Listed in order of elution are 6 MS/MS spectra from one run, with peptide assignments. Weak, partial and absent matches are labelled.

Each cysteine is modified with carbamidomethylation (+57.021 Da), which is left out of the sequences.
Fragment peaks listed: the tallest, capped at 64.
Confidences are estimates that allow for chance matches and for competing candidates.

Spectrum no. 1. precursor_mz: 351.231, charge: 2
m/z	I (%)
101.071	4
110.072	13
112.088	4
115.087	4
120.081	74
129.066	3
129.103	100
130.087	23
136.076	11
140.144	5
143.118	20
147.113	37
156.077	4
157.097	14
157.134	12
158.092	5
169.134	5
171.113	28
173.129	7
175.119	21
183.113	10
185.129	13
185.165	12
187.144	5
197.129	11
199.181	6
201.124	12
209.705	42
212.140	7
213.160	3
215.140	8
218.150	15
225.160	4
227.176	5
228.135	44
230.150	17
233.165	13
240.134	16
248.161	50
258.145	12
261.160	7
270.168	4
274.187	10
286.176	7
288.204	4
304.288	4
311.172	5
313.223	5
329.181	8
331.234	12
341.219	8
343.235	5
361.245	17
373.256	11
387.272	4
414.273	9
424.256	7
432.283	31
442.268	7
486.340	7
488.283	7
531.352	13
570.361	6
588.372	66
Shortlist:
  LGVALTK (very strong, 98%)
Ion assignments:
y_1-18: 129.10
y_6: 588.37
y_2: 248.16
int GVA: 228.14
y_1: 147.11
y_4: 432.28
b_2: 171.11
y_1-17: 130.09
a_2: 143.12
y_2-18: 230.15
y_3: 361.25
y_5: 531.35
y_4-18: 414.27
b_4: 341.22
y_6-17^2: 286.18
y_6-18: 570.36
a_4: 313.22
y_3-18: 343.24

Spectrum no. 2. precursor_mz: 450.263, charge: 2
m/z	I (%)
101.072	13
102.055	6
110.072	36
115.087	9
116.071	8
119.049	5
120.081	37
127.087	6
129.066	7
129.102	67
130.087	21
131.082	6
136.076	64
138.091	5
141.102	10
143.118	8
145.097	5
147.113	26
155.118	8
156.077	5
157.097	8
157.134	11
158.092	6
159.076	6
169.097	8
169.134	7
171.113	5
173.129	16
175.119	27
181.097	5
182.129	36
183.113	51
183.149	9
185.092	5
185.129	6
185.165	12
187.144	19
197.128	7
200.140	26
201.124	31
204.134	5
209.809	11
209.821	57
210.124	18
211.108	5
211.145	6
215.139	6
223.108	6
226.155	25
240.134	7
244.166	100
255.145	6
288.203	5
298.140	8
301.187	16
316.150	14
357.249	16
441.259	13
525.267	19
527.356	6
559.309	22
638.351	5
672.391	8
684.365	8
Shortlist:
  QVISDLPK (strong, 95%)
Ion assignments:
y_2: 244.17
y_1-18: 129.10
y_1: 147.11
a_2: 200.14
y_2-18: 226.16
y_5: 559.31
y_1-17: 130.09
b_5-18: 525.27
b_2-18: 210.12
y_3: 357.25
int ISD: 316.15
a_1: 101.07
parent-18^2: 441.26
y_6: 672.39
int ISD-18: 298.14
b_2-17: 211.11
b_6-18: 638.35

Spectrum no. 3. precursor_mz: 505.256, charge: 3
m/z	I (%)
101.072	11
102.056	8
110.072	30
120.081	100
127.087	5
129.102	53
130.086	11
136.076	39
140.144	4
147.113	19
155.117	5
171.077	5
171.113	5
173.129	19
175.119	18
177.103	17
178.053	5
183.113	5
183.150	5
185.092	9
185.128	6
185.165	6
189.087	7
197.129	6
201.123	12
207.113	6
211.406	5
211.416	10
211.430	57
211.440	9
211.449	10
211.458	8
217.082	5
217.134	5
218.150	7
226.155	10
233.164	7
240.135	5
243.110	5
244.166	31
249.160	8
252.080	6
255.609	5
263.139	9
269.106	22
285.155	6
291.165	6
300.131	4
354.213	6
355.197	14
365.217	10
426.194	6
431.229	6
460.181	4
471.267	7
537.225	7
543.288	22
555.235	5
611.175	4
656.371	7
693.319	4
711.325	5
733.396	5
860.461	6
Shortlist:
  MHGQTVGFLGNQPK (very strong, 98%)
Ion assignments:
imm. F: 120.08
y_1-18: 129.10
y_2: 244.17
imm. H: 110.07
y_5: 543.29
b_2: 269.11
y_1: 147.11
y_3-17: 355.20
y_1-17: 130.09
imm. Q: 101.07
y_2-18: 226.16
y_6: 656.37
b_5-18: 537.23
y_8: 860.46
int LGN: 285.16
y_3-18: 354.21
b_5: 555.24
b_7: 711.33
int GNQ: 300.13
b_7-18: 693.32

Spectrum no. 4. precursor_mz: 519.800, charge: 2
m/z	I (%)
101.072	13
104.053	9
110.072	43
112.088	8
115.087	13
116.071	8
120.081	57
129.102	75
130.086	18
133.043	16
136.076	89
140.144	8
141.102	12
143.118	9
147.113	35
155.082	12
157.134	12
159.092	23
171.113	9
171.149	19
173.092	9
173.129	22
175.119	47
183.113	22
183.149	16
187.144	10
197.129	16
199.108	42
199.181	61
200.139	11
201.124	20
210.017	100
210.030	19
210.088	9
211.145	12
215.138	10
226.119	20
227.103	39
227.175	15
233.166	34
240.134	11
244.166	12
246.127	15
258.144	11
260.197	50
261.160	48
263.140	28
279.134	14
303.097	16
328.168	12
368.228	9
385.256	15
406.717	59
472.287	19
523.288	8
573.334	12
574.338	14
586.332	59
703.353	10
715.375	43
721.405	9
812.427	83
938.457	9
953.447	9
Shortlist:
  ILPENSPLR (strong, 95%)
Ion assignments:
y_7: 812.43
a_2: 199.18
y_7^2: 406.72
y_5: 586.33
y_1: 175.12
y_6: 715.38
y_4: 472.29
b_2: 227.18
y_3: 385.26
y_3-17: 368.23
imm. R-17: 112.09

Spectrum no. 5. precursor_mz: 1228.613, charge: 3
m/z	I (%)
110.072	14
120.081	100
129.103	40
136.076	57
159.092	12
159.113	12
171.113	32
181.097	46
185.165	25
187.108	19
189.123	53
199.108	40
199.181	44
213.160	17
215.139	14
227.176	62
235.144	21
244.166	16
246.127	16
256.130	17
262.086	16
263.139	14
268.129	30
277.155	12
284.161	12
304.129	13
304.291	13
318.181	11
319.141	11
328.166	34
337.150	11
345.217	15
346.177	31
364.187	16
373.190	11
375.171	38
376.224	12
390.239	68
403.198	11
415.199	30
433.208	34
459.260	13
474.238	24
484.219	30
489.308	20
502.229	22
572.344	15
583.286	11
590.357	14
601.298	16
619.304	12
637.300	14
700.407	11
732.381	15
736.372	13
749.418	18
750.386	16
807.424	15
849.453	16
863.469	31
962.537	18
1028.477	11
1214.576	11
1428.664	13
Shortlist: unidentified

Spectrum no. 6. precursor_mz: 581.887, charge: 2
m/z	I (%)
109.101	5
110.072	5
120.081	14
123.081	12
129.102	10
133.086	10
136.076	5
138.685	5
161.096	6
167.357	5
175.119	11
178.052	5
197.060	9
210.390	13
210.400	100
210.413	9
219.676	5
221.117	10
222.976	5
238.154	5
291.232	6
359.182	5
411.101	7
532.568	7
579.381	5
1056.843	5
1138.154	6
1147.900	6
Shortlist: unidentified

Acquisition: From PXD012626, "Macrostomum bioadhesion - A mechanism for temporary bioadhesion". The sample was sourced from Macrostomum lignano. Footprint, tail tissue or PNA pull-down proteins reduced (DTT), alkylated (iodoacetamide), digested with trypsin, chymotrypsin, V8, LysC or LysN, ZipTip C18 cleanup; nano-HPLC C18 column coupled to Q Exactive. Experimental condition: strain: DV1. The sample was digested using trypsin. Run on Q Exactive, fragmented with HCD.